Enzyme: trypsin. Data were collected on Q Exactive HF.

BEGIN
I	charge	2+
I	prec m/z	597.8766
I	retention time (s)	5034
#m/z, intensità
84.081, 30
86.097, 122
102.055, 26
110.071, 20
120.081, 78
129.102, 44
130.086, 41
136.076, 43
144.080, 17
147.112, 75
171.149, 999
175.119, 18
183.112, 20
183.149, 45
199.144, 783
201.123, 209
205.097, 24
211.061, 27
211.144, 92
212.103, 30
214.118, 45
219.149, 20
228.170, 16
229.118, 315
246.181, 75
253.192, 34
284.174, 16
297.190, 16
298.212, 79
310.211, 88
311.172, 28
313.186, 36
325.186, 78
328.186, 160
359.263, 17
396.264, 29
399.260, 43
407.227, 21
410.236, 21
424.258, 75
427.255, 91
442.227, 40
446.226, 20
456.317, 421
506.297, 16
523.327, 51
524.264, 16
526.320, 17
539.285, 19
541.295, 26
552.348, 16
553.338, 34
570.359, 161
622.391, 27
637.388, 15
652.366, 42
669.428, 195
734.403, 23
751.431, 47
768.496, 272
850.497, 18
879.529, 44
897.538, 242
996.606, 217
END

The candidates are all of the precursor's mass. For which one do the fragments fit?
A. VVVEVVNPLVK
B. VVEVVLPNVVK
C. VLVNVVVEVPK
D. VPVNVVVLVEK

Option A: VVVEVVNPLVK. How many b and y ions match? 13 for A, 10 for B, 1 for C and 2 for D.

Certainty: near certain, 99%
Interpreted peaks:
m/z 171.15: a_2
m/z 199.14: b_2
m/z 456.32: y_4
m/z 229.12: internal VE
m/z 768.50: y_7
m/z 897.54: y_8
m/z 996.61: y_9
m/z 201.12: internal VE-CO
m/z 669.43: y_6
m/z 570.36: y_5
m/z 328.19: internal VVE
m/z 86.10: immonium L/I
m/z 211.14: internal PL
m/z 427.26: b_4
m/z 310.21: internal PLV
m/z 298.21: b_3
m/z 325.19: internal NPL
m/z 147.11: y_1
m/z 424.26: internal VNPL
m/z 246.18: y_2
m/z 183.15: internal PL-CO
m/z 214.12: internal VN
m/z 129.10: y_1-H2O
m/z 879.53: y_8-H2O
m/z 399.26: a_4
m/z 130.09: y_1-NH3
m/z 442.23: internal EVVN
m/z 313.19: internal VVN
m/z 553.34: y_5-NH3
m/z 84.08: immonium K-NH3
m/z 212.10: internal NP
m/z 311.17: internal VNP
m/z 102.06: immonium E
m/z 410.24: internal VVNP
m/z 526.32: b_5
m/z 359.26: y_3
m/z 228.17: y_2-H2O